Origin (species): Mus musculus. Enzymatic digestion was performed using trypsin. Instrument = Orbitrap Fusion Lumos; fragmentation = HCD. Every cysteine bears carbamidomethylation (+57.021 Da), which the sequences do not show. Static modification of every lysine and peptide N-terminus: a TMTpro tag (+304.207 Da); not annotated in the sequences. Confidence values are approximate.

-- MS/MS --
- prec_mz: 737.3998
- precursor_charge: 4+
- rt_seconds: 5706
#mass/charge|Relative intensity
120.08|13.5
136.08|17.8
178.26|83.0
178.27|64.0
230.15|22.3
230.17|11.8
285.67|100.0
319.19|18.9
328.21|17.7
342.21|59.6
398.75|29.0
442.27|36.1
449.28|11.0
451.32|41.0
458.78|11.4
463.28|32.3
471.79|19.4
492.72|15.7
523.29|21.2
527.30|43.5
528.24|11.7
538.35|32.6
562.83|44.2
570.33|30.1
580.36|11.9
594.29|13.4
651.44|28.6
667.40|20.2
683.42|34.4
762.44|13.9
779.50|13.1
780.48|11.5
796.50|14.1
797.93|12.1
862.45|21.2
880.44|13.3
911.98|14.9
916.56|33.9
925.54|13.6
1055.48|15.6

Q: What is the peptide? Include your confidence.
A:
#1 HQILEQAVEDYAETVHQLSK (prob. 0.99)

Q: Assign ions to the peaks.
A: b2++ at 285.67, b3++ at 342.21, b7++ at 562.83, b6++ at 527.30, y1 at 451.32, b1 at 442.27, b3 at 683.42, y5 at 916.56, y2 at 538.35, b5++ at 463.28, b2 at 570.33, b4++ at 398.75, y3 at 651.44, y12++ at 862.45, imm(Y) at 136.08, y13++ at 911.98, b4 at 796.50, b5 at 925.54, y4 at 779.50, y11++ at 797.93, y5++ at 458.78

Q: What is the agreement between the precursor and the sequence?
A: The theoretical m/z is 737.4009, which gives an error of -1.5 ppm.

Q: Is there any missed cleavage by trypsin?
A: Zero.

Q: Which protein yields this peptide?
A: Spectrin beta chain, non-erythrocytic 1 (Sptbn1, Q62261), residues 1634 to 1653.

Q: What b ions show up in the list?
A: b1, b2, b3, b4, b5, b6 and b7.